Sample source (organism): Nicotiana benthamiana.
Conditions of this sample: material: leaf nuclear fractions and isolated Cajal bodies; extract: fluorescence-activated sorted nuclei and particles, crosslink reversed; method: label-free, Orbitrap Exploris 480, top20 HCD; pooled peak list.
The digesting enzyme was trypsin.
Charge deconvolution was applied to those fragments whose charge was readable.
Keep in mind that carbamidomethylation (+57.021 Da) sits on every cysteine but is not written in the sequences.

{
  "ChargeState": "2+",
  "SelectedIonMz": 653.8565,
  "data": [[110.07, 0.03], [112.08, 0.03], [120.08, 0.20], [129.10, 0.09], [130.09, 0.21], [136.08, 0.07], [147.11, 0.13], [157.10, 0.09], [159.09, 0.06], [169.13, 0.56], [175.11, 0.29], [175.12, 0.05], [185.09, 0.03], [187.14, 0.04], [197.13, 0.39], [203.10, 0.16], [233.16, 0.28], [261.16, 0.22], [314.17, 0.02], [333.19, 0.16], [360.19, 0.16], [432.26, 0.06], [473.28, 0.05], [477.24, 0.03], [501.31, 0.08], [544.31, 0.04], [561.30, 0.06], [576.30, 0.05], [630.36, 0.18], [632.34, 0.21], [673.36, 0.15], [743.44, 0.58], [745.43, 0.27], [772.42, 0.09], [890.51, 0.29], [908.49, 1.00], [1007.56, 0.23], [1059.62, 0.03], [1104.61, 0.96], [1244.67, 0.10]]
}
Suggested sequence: TTPVYLAEVWK, probability 0.99
Elemental formula: C63H95N13O17
Precursor mass error: +1.2 ppm
Bonds covered: 9 of 10
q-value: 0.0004
Source protein: Probable 3-beta-hydroxysteroid-Delta(8),Delta(7)-isomerase (LOC104234035, A0A1U7XH78)
Observed mass: 1305.698 Da
Order taken from the database: none
Marked peaks: y7 (908.49) | y9 (1104.61) | PV-28 internal (169.13) | PV internal (197.13) | a2 (175.11) | y6 (745.43) | y8 (1007.56) | y5 (632.34) | y1-17 (130.09) | y2 (333.19) | b2 (203.10) | PVY internal (360.19) | PVYLAE internal (673.36) | y1 (147.11) | y1-18 (129.10) | Y immonium (136.08) | W immonium (159.09) | y3 (432.26) | y4 (561.30) | PVYL internal (473.28) | PVYLA internal (544.31) | b2-18 (185.09) | YLAE internal (477.24)